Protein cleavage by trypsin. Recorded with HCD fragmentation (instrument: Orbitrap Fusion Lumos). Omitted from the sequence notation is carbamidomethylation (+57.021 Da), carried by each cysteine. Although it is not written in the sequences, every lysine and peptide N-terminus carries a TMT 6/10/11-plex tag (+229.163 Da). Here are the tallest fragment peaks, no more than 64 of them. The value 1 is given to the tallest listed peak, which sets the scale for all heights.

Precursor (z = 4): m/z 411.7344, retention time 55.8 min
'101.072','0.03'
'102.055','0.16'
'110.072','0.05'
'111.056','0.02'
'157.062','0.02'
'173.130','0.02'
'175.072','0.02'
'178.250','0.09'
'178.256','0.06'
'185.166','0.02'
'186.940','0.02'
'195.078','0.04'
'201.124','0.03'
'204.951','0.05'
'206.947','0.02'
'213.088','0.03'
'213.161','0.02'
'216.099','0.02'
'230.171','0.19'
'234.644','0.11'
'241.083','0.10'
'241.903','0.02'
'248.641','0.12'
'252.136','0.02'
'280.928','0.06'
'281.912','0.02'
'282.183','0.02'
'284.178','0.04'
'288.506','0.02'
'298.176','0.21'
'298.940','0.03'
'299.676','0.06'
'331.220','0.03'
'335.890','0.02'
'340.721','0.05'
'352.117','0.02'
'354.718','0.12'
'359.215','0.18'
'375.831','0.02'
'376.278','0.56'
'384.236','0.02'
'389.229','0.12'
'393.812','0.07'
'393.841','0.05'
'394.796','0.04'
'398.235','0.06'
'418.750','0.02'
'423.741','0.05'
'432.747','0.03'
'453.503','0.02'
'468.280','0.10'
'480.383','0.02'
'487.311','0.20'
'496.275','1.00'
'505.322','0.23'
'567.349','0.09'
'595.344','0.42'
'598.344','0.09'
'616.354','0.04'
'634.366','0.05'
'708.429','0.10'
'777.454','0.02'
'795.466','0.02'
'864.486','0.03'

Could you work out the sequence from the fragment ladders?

The 4+ precursor at m/z 411.7344 corresponds to a neutral mass of 1642.908 Da.

y-ion ladder, read starting at the C-terminus, from H2O plus a proton (19.018):
y1 376.278: +357.260 = K(+229.16)
y2 505.322: +129.044 = E
y3 634.366: +129.044 = E
Subtracting the last y ion from MH+: 1009.55 = a gap, left open

The b-ion series, read from the N-terminus, with a start of 1.007 (one proton):
b1 359.215: +358.208 = E with the terminal +229.16
b2 496.275: +137.060 = H
b3 595.344: +99.069 = V
b4 708.429: +113.085 = L/I
b5 795.466: +87.037 = S

Given the precursor mass, the b ion at 795.466 and the y ion at 634.366 break bonds that are 215.09 apart: a gap (could be N + T, or Q + S, in either order)

What the steps support is EHVLS[gap 215.09]EEK; they leave the rest open. L = Leu or Ile.

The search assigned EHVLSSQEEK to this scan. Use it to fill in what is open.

Gap 215.09 -> SQ (215.091)
Peptide mass: 1642.893 Da (calculated).

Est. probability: 99%
Ion assignments:
101.07 → immonium Q
102.06 → immonium E
110.07 → immonium H
157.06 → internal SS-18
173.13 → internal LS-28
175.07 → internal SS
185.17 → internal VL-28
201.12 → internal LS
213.16 → internal VL
216.10 → internal SQ
230.17 → cleaved tag
248.64 → b2(2+)
298.18 → b3(2+)
331.22 → a1
354.72 → b4(2+)
359.22 → b1
376.28 → y1
389.23 → b5-18(2+)
398.24 → b5(2+)
432.75 → b6-18(2+)
468.28 → a2
487.31 → y2-18
496.28 → b2
505.32 → y2
567.35 → a3
595.34 → b3
616.35 → y3-18
634.37 → y3
708.43 → b4
777.45 → b5-18
795.47 → b5
864.49 → b6-18